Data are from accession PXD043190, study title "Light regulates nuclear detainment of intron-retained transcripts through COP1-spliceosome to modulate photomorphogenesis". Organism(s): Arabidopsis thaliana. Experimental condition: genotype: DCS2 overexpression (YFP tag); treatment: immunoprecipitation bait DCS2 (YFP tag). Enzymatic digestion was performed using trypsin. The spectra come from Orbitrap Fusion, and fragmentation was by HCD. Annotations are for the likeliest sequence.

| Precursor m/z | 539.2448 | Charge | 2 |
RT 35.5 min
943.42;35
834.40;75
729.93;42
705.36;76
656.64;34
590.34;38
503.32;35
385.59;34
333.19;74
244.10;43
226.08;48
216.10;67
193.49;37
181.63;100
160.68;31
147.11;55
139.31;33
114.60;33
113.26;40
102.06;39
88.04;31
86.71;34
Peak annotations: 147.11 = y1, 333.19 = y2, 590.34 = y5, 705.36 = y6, 834.40 = y7, 244.10 = b2, 226.08 = b2-H2O, 216.10 = a2, 88.04 = imm D, 102.06 = imm E
Potential peptides:
1. NEEDSGIWK (99%)
Chemical formula: C46H68N12O18
Theoretical neutral mass: 1076.4775 Da
Share of listed intensity explained: 53%
Backbone bonds with an ion: 5 of 8
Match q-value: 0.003
Precursor neutral mass: 1076.475 Da